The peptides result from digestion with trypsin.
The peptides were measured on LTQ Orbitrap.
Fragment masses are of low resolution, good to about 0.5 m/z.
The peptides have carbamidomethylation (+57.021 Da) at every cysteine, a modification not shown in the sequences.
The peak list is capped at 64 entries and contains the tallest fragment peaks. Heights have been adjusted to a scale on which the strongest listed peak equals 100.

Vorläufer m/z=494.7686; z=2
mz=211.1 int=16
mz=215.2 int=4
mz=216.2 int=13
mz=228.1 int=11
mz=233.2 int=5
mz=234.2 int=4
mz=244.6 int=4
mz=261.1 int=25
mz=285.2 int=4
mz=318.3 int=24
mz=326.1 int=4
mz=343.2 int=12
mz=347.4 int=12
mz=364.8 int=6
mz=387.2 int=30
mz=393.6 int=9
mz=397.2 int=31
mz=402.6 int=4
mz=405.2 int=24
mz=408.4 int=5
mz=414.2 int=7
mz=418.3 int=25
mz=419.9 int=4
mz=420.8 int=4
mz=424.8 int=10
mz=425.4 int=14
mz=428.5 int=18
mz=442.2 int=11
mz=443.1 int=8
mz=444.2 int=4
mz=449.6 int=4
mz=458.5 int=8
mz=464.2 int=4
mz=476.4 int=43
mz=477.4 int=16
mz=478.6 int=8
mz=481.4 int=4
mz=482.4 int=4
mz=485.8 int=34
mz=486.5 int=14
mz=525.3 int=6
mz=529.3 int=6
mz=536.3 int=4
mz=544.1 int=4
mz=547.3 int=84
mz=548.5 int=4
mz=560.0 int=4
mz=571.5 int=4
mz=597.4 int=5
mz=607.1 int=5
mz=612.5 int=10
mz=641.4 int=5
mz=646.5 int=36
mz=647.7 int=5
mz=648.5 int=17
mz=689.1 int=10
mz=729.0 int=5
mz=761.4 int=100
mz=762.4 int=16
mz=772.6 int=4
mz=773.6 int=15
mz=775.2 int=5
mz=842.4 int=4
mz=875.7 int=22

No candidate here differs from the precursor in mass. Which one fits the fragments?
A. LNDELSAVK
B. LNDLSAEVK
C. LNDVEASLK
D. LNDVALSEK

Candidate C, LNDVEASLK. Count of matched b and y ions: 6 for A, 6 for B, 12 for C and 9 for D.

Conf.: 99%
Ions assigned:
b2-NH3 211.1
b2 228.1
b3-NH3 326.1
b3 343.2
y3 347.4
y4 418.3
b4 442.2
precursor-H2O^2+ 485.8
y5-H2O 529.3
y5 547.3
y5 iso1 548.5
y6 646.5
y7 761.4
y7 iso1 762.4
b8 842.4
y8 875.7